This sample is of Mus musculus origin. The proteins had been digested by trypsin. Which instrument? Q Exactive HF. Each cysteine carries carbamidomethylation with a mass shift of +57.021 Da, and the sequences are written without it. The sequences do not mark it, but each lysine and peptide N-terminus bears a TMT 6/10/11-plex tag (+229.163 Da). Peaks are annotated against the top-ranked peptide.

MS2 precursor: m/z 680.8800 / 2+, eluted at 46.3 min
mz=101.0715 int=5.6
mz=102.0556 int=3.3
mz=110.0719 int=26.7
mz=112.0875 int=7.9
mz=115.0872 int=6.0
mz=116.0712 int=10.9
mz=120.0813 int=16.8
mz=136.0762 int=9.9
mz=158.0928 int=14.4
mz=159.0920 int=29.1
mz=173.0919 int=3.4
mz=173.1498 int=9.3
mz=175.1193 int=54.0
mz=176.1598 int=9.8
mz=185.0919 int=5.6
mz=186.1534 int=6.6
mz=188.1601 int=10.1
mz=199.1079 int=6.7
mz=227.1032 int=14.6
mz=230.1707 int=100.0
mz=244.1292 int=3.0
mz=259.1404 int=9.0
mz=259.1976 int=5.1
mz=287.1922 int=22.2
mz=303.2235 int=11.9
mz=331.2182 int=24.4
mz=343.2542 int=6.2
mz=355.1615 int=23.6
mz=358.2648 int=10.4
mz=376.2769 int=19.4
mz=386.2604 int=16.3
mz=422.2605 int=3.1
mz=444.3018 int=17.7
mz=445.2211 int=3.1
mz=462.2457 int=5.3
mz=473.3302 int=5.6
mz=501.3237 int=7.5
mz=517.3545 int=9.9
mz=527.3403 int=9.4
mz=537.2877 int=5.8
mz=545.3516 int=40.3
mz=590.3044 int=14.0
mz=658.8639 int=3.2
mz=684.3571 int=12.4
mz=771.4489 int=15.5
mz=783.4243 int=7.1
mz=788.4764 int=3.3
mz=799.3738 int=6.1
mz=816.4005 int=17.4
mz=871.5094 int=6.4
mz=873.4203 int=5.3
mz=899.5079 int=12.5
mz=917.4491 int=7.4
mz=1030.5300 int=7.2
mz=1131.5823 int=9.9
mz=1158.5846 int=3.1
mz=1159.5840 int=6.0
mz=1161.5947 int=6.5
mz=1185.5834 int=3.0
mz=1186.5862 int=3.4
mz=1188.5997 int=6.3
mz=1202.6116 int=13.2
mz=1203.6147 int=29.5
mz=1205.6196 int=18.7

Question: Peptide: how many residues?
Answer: The peptide is 9 residues long.

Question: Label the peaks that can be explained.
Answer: y1 +R at 175.1193, y3 +WT at 462.2457, y4 +Q at 590.3044, y6 +PE at 816.4005, y7 +T at 917.4491, y8 +L at 1030.5300, b1 +T at 331.2182, b2 +L at 444.3018, b3 +T at 545.3516, b5 +PE at 771.4489, b6 +Q at 899.5079, y1-NH3 at 158.0928, y2-NH3 at 259.1404, y3-NH3 at 445.2211, y6-NH3 at 799.3738, b3-H2O at 527.3403, a1 at 303.2235, a3 at 517.3545, a6 at 871.5094, internal-PEQ at 355.1615, immonium Q at 101.0715, immonium E at 102.0556, immonium R-NH3 at 112.0875, immonium W at 159.0920, tag ion at 230.1707

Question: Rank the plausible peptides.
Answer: TLTPEQWTR [0.99]

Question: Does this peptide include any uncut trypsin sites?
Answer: None were missed.